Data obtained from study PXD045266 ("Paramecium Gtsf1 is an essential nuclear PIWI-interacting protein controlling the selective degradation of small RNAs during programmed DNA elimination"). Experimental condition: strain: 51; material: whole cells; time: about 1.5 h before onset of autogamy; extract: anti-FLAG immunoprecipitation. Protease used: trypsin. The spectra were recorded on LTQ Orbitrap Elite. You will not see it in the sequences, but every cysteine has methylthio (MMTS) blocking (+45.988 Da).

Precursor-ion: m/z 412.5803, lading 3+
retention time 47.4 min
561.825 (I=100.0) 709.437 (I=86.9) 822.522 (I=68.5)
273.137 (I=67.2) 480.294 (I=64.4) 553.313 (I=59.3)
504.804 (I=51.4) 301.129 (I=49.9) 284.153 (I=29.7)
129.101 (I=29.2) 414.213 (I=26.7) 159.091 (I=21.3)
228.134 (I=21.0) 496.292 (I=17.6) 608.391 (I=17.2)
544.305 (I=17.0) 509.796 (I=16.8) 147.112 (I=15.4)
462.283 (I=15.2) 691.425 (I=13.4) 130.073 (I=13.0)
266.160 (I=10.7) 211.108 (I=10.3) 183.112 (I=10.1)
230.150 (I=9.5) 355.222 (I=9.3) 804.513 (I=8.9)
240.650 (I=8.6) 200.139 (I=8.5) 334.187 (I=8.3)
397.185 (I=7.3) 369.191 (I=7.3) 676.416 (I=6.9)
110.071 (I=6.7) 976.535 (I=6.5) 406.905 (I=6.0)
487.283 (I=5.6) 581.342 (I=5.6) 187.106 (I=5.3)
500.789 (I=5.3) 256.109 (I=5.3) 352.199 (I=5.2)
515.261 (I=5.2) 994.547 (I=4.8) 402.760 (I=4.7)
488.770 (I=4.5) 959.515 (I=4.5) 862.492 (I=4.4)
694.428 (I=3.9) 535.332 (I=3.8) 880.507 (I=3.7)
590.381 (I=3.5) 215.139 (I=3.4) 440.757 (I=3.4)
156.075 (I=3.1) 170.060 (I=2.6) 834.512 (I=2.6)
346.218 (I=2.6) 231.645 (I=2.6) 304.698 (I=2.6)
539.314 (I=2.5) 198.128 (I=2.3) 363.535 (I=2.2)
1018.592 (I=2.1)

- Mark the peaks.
  * 147.11 = y(1)
* 480.29 = y(4)
* 240.65 = y(4) 2+
* 608.39 = y(5)
* 304.70 = y(5) 2+
* 709.44 = y(6)
* 355.22 = y(6) 2+
* 822.52 = y(7)
* 504.80 = y(8) 2+
* 561.83 = y(9) 2+
* 228.13 = b(2)
* 414.21 = b(3)
* 129.10 = y(1)-H2O
* 266.16 = y(2)-H2O
* 462.28 = y(4)-H2O
* 691.43 = y(6)-H2O
* 346.22 = y(6)-H2O 2+
* 804.51 = y(7)-H2O
* 402.76 = y(7)-H2O 2+
* 496.29 = y(8)-NH3 2+
* 553.31 = y(9)-NH3 2+
* 211.11 = b(2)-NH3
* 397.19 = b(3)-NH3
* 200.14 = a(2)
* 406.91 = precursor-NH3 3+
* 215.14 = internal IT
* 230.15 = internal TK
* 273.14 = internal NW-CO
* 301.13 = internal NW
* 334.19 = internal PVH
* 515.26 = internal NWIT
* 110.07 = Imm-H
* 159.09 = Imm-W

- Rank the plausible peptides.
  1. INWITKPVHK (0.99)

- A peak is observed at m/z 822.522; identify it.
  The peak at m/z 822.522 is the ion y(7), which here means the last 7 residues (ITKPVHK), charge 1+.